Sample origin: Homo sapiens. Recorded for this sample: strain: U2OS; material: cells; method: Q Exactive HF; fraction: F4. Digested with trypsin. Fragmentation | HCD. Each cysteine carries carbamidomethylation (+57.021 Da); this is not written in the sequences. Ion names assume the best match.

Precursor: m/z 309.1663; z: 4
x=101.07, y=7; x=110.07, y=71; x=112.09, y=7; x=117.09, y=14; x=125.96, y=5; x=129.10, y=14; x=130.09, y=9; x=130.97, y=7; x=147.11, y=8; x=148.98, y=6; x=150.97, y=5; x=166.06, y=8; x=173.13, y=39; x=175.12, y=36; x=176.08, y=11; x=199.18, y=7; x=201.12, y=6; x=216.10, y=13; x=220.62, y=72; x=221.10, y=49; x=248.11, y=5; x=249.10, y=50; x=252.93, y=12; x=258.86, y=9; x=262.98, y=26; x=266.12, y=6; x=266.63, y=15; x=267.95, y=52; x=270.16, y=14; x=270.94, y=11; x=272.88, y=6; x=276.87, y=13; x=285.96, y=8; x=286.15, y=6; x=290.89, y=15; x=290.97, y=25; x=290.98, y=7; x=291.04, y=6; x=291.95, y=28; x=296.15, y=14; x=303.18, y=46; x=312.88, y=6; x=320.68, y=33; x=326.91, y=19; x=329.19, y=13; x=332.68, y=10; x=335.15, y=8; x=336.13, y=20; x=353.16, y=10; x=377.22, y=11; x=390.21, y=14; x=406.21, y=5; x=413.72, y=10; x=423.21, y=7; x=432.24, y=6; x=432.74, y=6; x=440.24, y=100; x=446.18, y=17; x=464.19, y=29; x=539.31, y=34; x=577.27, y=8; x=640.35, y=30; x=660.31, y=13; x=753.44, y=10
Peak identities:
  175.12 y1 +R
  303.18 y2 +Q
  440.24 y3 +H
  220.62 y3(2+)
  539.31 y4 +V
  270.16 y4(2+)
  640.35 y5 +T
  320.68 y5(2+)
  753.44 y6 +L
  377.22 y6(2+)
  266.12 b2 +QH
  353.16 b3 +S
  286.15 y2-17
  423.21 y3-17
  432.24 y7-18(2+)
  432.74 y7-17(2+)
  248.11 b2-18
  249.10 b2-17
  335.15 b3-18
  336.13 b3-17
  464.19 b4-17
  577.27 b5-17
  101.07 a1
  173.13 internal TV-28
  201.12 internal TV
  216.10 internal SQ
  110.07 H immonium
  112.09 R-17 immonium
Rank 1: QHSQLTVHQR
Match probability: 99%
Other candidates: none close
PTMs: none
Chemical formula: C51H84N20O16
Calculated monoisotopic mass: 1232.6374 Da
Bonds covered: 8 of 9
Protein match: Zinc finger protein 565 (ZNF565, Q8N9K5)
Protein positions: 358-367
Measured neutral mass: 1232.636 Da
Order not fixed by the main ion series: Q1-H2